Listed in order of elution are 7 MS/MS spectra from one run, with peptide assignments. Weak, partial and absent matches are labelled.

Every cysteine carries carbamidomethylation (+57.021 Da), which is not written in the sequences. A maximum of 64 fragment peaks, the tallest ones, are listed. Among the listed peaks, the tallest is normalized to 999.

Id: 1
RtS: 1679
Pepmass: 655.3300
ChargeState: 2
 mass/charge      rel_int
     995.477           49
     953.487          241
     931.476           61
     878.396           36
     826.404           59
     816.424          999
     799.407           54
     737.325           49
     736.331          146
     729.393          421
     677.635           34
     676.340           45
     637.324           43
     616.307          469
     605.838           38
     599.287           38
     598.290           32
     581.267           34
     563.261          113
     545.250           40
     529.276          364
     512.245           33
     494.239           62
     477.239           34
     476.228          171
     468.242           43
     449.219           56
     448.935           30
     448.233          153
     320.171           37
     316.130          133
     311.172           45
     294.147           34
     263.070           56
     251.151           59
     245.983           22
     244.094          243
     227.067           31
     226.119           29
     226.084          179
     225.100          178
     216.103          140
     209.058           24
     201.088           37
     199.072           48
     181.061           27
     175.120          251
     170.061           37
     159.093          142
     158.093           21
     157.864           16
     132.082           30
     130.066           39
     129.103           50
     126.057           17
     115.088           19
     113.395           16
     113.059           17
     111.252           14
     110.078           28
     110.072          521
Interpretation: Q(deam)NIHSLSPQER (confidence 0.85) or QN(deam)IHSLSPQER (confidence 0.15)
These differ only in where the modification sits.
PTMs: deamidation on Q1
Source protein: L-dopachrome tautomerase (DCT, P40126)
Annotated peaks (first sequence): y7 (816.42) | Imm-H (110.07) | y5 (616.31) | y6 (729.39) | y4 (529.28) | y1 (175.12) | b2 (244.09) | y8 (953.49) | b2-H2O (226.08) | HS internal (225.10) | b4-H2O (476.23) | b5-H2O (563.26) | b4 (494.24) | IH internal (251.15) | b6-H2O (676.34) | y8-H2O 2+ (468.24) | y5-NH3 (599.29) | b5 (581.27) | y4-NH3 (512.25) | b2-NH3 (227.07) | PQ internal (226.12) | y1-NH3 (158.09)

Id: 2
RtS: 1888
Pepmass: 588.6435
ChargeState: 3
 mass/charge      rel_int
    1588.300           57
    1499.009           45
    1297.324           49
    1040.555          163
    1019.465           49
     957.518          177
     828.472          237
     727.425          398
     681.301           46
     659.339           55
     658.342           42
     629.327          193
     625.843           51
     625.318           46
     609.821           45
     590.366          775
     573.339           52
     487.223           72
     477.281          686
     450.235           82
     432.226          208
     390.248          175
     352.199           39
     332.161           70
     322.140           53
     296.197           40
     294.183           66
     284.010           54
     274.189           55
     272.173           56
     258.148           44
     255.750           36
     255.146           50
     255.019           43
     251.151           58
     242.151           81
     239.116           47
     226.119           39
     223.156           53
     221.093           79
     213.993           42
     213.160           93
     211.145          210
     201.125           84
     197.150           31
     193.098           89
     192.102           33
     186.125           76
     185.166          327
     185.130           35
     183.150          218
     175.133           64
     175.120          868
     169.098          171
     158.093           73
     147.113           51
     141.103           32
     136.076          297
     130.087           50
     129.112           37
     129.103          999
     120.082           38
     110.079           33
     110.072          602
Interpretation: KGYTPLM(ox)ETHLSSKR (confidence 0.99)
PTMs: oxidation on M7
Source protein: L-dopachrome tautomerase (DCT, P40126)
Annotated peaks: y1 (175.12) | y5 (590.37) | y4 (477.28) | Imm-H (110.07) | y6 (727.43) | Imm-Y (136.08) | y7 (828.47) | PL-CO internal (183.15) | PL internal (211.15) | b4-H2O (432.23) | y8 (957.52) | y3 (390.25) | b2-NH3 (169.10) | y9-CH4SO (1040.56) | GY-CO internal (193.10) | LS internal (201.13) | b4 (450.24) | GY internal (221.09) | b2 (186.13) | y1-NH3 (158.09) | PLM(ox)E internal (487.22) | b3-NH3 (332.16) | HL internal (251.15) | HL-CO internal (223.16) | GYT internal (322.14) | y5-NH3 (573.34) | TH internal (239.12) | THL internal (352.20)

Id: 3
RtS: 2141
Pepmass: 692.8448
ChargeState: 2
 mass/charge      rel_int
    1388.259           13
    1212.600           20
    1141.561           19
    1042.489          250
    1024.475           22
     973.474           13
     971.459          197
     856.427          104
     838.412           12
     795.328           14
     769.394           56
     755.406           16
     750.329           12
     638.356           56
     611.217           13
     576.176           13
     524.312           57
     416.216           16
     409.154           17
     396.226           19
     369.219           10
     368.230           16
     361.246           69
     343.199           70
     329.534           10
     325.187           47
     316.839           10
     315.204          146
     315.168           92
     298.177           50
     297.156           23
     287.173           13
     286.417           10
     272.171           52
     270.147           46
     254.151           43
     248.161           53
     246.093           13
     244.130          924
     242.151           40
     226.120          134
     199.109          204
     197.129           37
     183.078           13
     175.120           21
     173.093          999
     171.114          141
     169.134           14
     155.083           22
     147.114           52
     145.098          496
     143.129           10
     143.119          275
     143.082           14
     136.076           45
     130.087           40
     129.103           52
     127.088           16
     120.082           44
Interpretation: TAAVAN(deam)SMNYLTK (confidence 0.99)
PTMs: deamidation on N6
Source protein: UDP-glucose:glycoprotein glucosyltransferase 1 (UGGT1, Q9NYU2)
Annotated peaks: b2 (173.09) | b3 (244.13) | a2 (145.10) | AV-CO internal (143.12) | y9 (1042.49) | y8 (971.46) | a4 (315.20) | AV internal (171.11) | b3-H2O (226.12) | y7 (856.43) | b4 (343.20) | y3 (361.25) | y4 (524.31) | y5 (638.36) | y6 (769.39) | y2 (248.16) | y1 (147.11) | y1-H2O (129.10) | b4-H2O (325.19) | Imm-Y (136.08) | y1-NH3 (130.09) | AAV internal (242.15) | b2-H2O (155.08) | y9-H2O (1024.48) | y11 (1212.60) | b5-H2O (396.23) | y10 (1141.56) | MNY internal (409.15) | AA internal (143.08) | MN internal (246.09) | y7-H2O (838.41)

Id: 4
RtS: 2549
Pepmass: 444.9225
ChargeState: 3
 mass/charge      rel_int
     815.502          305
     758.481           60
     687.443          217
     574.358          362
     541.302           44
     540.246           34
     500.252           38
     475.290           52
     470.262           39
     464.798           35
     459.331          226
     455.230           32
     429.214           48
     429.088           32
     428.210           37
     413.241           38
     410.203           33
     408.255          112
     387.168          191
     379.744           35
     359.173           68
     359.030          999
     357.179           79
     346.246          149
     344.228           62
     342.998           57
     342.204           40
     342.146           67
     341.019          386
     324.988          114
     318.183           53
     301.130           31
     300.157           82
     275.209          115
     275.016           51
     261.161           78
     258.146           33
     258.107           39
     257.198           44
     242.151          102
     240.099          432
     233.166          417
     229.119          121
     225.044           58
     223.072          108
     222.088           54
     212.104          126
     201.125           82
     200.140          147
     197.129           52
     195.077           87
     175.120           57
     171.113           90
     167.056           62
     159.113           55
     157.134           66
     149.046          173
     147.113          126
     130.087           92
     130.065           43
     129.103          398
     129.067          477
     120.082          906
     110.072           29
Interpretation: EQFLGALDLAKK (confidence 0.99)
PTMs: none
Source protein: L-dopachrome tautomerase (DCT, P40126)
Annotated peaks: Imm-F (120.08) | b2-H2O (240.10) | y1-H2O (129.10) | y5 (574.36) | y8 (815.50) | y4 (459.33) | y6 (687.44) | b3-H2O (387.17) | y3 (346.25) | y1 (147.11) | y2 (275.21) | y8 2+ (408.26) | LGA internal (242.15) | y1-NH3 (130.09) | ALD internal (300.16) | GALD internal (357.18) | y6 2+ (344.23) | y7 (758.48) | FLG internal (318.18) | y2-H2O (257.20) | LDL internal (342.20) | b2 (258.11) | b4-H2O (500.25) | ALDL internal (413.24) | y7 2+ (379.74) | y9 2+ (464.80)

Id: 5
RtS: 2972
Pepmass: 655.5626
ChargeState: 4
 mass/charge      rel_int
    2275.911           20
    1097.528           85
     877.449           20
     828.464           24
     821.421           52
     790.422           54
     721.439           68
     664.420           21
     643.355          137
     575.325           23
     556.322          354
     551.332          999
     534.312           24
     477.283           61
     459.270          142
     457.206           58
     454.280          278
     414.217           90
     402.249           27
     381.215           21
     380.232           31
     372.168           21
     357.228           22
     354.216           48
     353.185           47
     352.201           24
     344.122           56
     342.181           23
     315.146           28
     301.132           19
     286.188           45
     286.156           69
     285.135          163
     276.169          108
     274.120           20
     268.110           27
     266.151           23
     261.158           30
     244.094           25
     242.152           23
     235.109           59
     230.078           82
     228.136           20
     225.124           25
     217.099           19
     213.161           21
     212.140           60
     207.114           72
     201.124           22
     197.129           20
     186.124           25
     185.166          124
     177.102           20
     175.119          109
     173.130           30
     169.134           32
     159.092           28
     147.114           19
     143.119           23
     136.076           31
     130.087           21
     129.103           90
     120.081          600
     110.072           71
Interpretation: FHSPQHPPEEFGFGFSFSPGGGIR picked at isotope +1 (confidence 0.90)
PTMs: none
Source protein: HCLS1-associated protein X-1 (HAX1, O00165)
Annotated peaks: Imm-F (120.08) | y6 (556.32) | b2 (285.14) | y5 (459.27) | y7 (643.36) | y1 (175.12) | Imm-H (110.07) | y8 (790.42) | y4 (402.25) | b3 (372.17) | y9 (877.45) | GGI internal (228.14)

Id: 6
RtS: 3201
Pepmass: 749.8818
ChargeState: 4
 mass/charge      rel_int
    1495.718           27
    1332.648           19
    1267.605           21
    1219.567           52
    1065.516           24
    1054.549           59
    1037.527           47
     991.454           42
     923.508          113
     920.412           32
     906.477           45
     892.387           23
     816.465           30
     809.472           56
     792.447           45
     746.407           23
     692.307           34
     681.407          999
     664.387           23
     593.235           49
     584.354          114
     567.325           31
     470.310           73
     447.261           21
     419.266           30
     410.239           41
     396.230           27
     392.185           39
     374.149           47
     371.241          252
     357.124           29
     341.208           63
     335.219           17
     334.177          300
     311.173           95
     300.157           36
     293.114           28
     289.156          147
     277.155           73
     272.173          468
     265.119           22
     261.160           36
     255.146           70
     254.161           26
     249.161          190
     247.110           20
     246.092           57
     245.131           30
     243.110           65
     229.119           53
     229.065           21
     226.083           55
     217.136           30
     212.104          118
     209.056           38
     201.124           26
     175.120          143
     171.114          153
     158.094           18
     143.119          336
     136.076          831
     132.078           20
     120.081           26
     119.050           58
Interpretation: AVYLGELPHDQDVVEYIMNQPNVVPR picked at isotope +1 (confidence 0.90)
PTMs: none
Source protein: UDP-glucose:glycoprotein glucosyltransferase 1 (UGGT1, Q9NYU2)
Annotated peaks: y6 (681.41) | Imm-Y (136.08) | y2 (272.17) | a2 (143.12) | b3 (334.18) | y3 (371.24) | YL-CO internal (249.16) | b2 (171.11) | y1 (175.12) | PN internal (212.10) | y5 (584.35) | y8 (923.51) | PNV internal (311.17) | YL internal (277.16) | y4 (470.31) | y2-NH3 (255.15) | NQ internal (243.11) | y6 2+ (341.21) | y9 (1054.55) | MN internal (246.09) | y7 (809.47) | VE internal (229.12) | PHDQD internal (593.24) | MNQ internal (374.15) | y9-NH3 (1037.53) | y8-NH3 (906.48) | y7-NH3 (792.45) | PNVV internal (410.24) | VEY internal (392.19) | LGE internal (300.16) | PHDQDV internal (692.31) | y5-NH3 (567.33) | a4 (419.27) | IM-CO internal (217.14) | IM internal (245.13) | EY internal (293.11) | y2-H2O (254.16) | VE-CO internal (201.12) | b7 (746.41) | EY-CO internal (265.12) | b4 (447.26) | y1-NH3 (158.09)

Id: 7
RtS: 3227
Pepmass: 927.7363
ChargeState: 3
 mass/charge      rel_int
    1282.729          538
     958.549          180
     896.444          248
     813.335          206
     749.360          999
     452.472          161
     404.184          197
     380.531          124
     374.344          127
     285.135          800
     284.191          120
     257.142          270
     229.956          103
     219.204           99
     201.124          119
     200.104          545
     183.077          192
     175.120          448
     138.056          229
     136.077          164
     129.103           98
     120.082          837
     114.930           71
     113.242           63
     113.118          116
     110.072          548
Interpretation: HFHEN(deam)FYFDESFFHFPFNSER (confidence 0.60)
Annotated peaks: y6 (749.36) | Imm-F (120.08) | b2 (285.14) | Imm-H (110.07) | y1 (175.12) | a2 (257.14) | b6 (813.34) | b3-H2O (404.18) | Imm-Y (136.08)

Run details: Sample organism: Homo sapiens. The proteins were cleaved with trypsin. Peptides were fragmented with HCD.